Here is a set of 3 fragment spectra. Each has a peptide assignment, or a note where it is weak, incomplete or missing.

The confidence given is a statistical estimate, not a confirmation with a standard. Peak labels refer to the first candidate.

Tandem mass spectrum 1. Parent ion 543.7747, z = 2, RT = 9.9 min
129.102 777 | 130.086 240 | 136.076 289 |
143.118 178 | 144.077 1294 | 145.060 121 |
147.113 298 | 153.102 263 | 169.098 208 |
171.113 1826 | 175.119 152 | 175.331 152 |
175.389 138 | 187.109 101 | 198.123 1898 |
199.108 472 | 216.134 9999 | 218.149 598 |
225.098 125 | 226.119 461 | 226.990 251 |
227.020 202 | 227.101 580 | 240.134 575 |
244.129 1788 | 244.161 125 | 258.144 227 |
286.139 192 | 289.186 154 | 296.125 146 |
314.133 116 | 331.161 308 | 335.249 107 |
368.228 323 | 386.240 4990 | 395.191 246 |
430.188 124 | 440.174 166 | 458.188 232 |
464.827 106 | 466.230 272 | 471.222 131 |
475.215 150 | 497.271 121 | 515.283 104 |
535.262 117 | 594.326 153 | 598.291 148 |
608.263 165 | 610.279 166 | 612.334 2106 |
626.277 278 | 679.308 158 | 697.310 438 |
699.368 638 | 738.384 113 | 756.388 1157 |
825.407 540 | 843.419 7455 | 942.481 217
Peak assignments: 129.102: y1-H2O; 130.086: y1-NH3; 145.060: b1; 147.113: y1; 169.098: internal PA; 187.109: internal VS; 199.108: internal PE-CO; 216.134: a2; 218.149: y2; 226.119: b2-H2O; 227.101: internal PE; 240.134: internal PAA; 244.129: b2; 258.144: y5++; 289.186: y3; 296.125: internal SPE-H2O; 314.133: internal SPE; 331.161: b3; 368.228: y4-H2O; 386.240: y4; 395.191: internal PEPA; 466.230: internal PEPAA; 475.215: b5; 497.271: y5-H2O; 515.283: y5; 535.262: p-NH3++; 594.326: y6-H2O; 612.334: y6; 699.368: y7; 738.384: y8-H2O; 756.388: y8; 825.407: y9-H2O; 843.419: y9; 942.481: y10
Peptide matches:
* [Carbamidomethyl]-SVSGSPEPAAK (prob. 80%)
Neutral mass: 1085.535 Da

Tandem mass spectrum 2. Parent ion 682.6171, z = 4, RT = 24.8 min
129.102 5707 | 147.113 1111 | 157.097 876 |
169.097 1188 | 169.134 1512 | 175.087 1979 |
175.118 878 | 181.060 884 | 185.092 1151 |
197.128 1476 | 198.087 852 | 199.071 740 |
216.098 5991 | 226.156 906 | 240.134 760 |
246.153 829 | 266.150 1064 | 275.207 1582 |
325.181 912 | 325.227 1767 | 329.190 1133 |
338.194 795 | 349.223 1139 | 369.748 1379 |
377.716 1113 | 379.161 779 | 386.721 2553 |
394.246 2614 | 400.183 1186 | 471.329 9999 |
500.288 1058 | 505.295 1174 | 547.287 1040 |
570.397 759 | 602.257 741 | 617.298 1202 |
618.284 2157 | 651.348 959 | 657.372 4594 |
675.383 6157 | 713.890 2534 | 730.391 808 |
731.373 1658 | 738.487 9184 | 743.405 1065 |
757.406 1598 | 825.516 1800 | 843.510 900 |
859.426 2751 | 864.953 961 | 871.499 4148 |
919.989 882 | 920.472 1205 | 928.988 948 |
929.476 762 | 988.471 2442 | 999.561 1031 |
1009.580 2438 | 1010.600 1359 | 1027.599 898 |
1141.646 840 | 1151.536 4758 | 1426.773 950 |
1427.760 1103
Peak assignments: 129.102: y1-H2O; 147.113: y1; 157.097: internal PS-CO; 169.097: internal PA; 169.134: internal PV-CO; 185.092: internal PS; 197.128: internal PV; 198.087: internal QS-H2O; 216.098: internal QS; 226.156: b2; 246.153: b5++; 266.150: internal PPA; 275.207: y2; 325.227: internal PVK; 329.190: b7-H2O++; 338.194: b7++; 369.748: y7++; 377.716: b8-H2O++; 386.721: b8++; 394.246: b4; 400.183: internal SQSP; 471.329: y4; 500.288: b10++; 505.295: y9-H2O++; 547.287: internal PPAPPS; 570.397: y5; 602.257: internal PSTNW[Oxidation]; 651.348: b13++; 657.372: b7-H2O; 675.383: b7; 713.890: y13++; 738.487: y7; 757.406: y14++; 825.516: y8; 843.510: a9; 864.953: y16++; 871.499: b9; 919.989: y17-H2O++; 920.472: y17-NH3++; 928.988: y17++; 999.561: b10; 1009.580: y9-H2O; 1027.599: y9; 1141.646: y10; 1426.773: y13
Peptide matches:
* KPPAPPSPVQSQSPSTNW[Oxidation]SPAVPVKK (prob. 90%)
Elemental formula: C123H195N33O37
Precursor error: +0.0 ppm
Share of listed intensity explained: 77%
Neutral mass: 2726.439 Da

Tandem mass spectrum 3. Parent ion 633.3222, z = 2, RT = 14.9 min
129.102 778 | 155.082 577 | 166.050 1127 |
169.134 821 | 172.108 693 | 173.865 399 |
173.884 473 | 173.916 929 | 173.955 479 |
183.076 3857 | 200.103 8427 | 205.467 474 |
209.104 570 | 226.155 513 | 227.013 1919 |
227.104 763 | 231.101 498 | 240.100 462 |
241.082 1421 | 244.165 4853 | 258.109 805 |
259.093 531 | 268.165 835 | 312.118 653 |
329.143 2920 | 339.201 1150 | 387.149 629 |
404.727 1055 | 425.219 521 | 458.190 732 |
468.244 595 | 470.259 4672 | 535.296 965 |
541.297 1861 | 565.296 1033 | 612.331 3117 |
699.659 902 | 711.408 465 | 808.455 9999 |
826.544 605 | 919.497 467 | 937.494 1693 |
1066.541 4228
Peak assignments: 129.102: y1-H2O; 172.108: a2; 183.076: b2-NH3; 200.103: b2; 226.155: y2-H2O; 227.104: internal EP; 241.082: internal EE-H2O; 244.165: y2; 258.109: internal QE; 259.093: internal EE; 268.165: internal PVA; 312.118: b3-NH3; 329.143: b3; 339.201: internal PVAA; 387.149: internal QEE; 404.727: y8++; 458.190: b4; 470.259: y4; 541.297: y5; 565.296: internal PVAAPE; 612.331: y6; 711.408: y7; 808.455: y8; 919.497: y9-H2O; 937.494: y9; 1066.541: y10
Peptide matches:
* AQEEPVAAPEPK (prob. 99%)
Elemental formula: C55H88N14O20
Precursor error: -0.1 ppm
Share of listed intensity explained: 83%
Neutral mass: 1264.630 Da

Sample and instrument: Sample origin: Homo sapiens. Proteolytic enzyme: trypsin. These are HCD spectra acquired on Orbitrap Exploris 480.